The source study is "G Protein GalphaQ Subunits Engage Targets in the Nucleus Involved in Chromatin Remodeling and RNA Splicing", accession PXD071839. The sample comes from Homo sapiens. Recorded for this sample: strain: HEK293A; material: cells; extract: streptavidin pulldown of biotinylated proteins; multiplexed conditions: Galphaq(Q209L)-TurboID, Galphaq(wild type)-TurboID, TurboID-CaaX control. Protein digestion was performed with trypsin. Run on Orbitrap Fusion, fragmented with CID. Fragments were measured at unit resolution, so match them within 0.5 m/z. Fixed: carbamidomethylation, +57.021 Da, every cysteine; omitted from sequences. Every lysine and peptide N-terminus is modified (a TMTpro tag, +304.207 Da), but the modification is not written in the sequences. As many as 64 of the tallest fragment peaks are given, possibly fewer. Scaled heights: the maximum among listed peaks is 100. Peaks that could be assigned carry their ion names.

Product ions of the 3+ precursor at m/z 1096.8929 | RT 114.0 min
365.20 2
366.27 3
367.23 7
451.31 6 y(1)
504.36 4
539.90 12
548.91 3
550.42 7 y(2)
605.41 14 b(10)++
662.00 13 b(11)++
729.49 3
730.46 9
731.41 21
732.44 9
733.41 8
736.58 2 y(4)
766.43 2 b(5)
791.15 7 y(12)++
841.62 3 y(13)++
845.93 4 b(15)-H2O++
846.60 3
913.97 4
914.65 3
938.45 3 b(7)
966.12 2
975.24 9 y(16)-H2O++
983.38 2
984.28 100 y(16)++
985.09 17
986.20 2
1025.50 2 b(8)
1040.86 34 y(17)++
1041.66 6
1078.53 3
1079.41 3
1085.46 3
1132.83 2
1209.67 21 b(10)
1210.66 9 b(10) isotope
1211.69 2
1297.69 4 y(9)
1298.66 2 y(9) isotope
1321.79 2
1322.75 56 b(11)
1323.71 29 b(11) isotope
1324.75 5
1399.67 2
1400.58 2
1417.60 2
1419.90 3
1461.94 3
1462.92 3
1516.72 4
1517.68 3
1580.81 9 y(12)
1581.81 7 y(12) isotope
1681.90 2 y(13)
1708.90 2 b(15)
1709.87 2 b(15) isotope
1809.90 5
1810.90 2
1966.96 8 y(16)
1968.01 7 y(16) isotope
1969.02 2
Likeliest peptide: DSGSDTASAIIPSTTPSVDSDDESVVK
Conf.: 0.99
Modified residues: only the fixed ones
Mass error: +5.4 ppm
Bonds covered: 11 of 26
Source protein: Rab11 family-interacting protein 1 (RAB11FIP1, Q6WKZ4)
Species: Homo sapiens